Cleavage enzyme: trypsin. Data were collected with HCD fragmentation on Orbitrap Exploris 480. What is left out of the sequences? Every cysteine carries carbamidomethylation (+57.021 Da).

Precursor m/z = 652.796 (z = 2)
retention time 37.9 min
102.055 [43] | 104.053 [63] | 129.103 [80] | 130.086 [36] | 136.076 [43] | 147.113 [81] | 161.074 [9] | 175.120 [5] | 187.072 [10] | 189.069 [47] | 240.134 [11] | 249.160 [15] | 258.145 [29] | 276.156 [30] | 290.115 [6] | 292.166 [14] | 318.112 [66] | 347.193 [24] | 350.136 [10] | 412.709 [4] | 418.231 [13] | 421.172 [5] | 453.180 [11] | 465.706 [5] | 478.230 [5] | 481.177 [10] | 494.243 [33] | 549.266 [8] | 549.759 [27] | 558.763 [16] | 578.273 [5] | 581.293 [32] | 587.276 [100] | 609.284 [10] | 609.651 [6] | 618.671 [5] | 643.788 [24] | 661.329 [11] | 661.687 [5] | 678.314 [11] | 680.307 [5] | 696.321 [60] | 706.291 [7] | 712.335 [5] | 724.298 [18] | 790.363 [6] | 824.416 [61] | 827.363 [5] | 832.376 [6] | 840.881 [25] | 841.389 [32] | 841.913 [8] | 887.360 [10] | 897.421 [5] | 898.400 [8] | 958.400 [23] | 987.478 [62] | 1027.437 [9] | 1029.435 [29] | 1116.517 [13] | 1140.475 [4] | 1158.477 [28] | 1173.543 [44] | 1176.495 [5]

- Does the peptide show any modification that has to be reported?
  No modification to report.

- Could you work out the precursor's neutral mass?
  1303.577 Da; that is (m/z − 1.00728) times 2.

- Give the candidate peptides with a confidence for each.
  MGEYKDYAAEK
Confidence: very strong, 99%
Could also be: none in contention

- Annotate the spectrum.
  y(1)	147.113
y(2)	276.156
y(3)	347.193
y(4)	418.231
y(5)	581.293
y(6)	696.321
y(7)	824.416
y(7)^2	412.709
y(8)	987.478
y(8)^2	494.243
y(9)	1116.517
y(9)^2	558.763
y(10)	1173.543
y(10)^2	587.276
b(2)	189.069
b(3)	318.112
b(4)	481.177
b(6)	724.298
b(7)	887.360
b(8)	958.400
b(9)	1029.435
b(10)	1158.477
y(1)-H2O	129.103
y(1)-NH3	130.086
y(2)-H2O	258.145
y(6)-H2O	678.314
y(9)-H2O^2	549.759
y(10)-H2O^2	578.273
b(6)-H2O	706.291
b(10)-H2O	1140.475
a(2)	161.074
a(3)	290.115
a(4)	453.180
precursor-H2O^2	643.788
int(GE)	187.072
int(YK)	292.166
int(GEY)	350.136
int(DYAA)	421.172
int(GEYK)	478.230
immonium E	102.055
immonium M	104.053
immonium Y	136.076

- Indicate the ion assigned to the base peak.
  That's y(10)^2 at m/z 587.276, in other words the last 10 residues (GEYKDYAAEK), charge 2+.